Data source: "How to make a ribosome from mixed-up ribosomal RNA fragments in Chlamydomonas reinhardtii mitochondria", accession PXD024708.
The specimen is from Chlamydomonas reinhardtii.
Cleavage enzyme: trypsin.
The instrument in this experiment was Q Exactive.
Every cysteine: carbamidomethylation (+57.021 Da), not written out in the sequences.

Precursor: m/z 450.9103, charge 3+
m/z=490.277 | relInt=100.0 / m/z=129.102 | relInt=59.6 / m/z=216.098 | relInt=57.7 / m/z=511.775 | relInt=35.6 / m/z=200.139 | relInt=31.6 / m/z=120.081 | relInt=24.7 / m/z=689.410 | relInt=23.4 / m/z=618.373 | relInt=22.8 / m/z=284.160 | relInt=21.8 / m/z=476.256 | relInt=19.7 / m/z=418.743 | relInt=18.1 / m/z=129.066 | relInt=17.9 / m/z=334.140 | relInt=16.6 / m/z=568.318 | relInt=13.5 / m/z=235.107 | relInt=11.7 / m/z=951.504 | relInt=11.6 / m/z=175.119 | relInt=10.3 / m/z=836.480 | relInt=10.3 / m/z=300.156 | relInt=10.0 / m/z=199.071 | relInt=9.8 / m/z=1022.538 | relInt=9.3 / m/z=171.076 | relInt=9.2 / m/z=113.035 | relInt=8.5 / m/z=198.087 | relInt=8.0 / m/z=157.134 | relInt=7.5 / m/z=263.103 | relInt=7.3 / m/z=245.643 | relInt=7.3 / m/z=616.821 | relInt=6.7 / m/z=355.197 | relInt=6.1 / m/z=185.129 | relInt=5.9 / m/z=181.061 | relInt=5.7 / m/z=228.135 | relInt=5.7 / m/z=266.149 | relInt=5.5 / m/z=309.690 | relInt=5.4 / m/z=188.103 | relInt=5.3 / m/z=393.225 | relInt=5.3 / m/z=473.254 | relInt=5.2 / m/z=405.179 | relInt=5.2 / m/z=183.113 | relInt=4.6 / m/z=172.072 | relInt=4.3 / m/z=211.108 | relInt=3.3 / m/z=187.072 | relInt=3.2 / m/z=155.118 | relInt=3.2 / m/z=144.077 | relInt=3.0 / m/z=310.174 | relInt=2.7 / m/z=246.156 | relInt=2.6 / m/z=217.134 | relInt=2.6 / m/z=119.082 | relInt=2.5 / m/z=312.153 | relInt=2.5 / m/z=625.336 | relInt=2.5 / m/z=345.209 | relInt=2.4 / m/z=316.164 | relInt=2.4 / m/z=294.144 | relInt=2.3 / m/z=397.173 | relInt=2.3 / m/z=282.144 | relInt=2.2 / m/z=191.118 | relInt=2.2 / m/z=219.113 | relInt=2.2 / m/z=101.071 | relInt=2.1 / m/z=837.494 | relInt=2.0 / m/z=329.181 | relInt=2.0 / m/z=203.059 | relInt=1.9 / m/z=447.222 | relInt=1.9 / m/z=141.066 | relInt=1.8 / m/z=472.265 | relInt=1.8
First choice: TNIADFAKPFAR, probability 0.99
Modifications: none; Molecular formula: C62H95N17O17; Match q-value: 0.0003; Protein: Malic enzyme (CHLRE_06g268750v5, A0A2K3DN65); Protein positions: 411-422; Taxon: Chlamydomonas reinhardtii; Residues whose order the peaks leave open: none
Fragment matches:
175.119 y1
246.156 y2
393.225 y3
490.277 y4
245.643 y4 2+
618.373 y5
309.690 y5 2+
689.410 y6
345.209 y6 2+
836.480 y7
418.743 y7 2+
951.504 y8
476.256 y8 2+
1022.538 y9
511.775 y9 2+
568.318 y10 2+
625.336 y11 2+
216.098 b2
329.181 b3
472.265 y4-H2O
473.254 y4-NH3
616.821 y11-NH3 2+
198.087 b2-H2O
199.071 b2-NH3
312.153 b3-NH3
188.103 a2
157.134 internal-IA-CO
185.129 internal-IA
187.072 internal-AD
191.118 internal-FA-CO
200.139 internal-AK
219.113 internal-FA
228.135 internal-NI
235.107 internal-DF-CO
263.103 internal-DF
300.156 internal-IAD
316.164 internal-PFA
334.140 internal-ADF
405.179 internal-ADFA
447.222 internal-IADF
120.081 imm F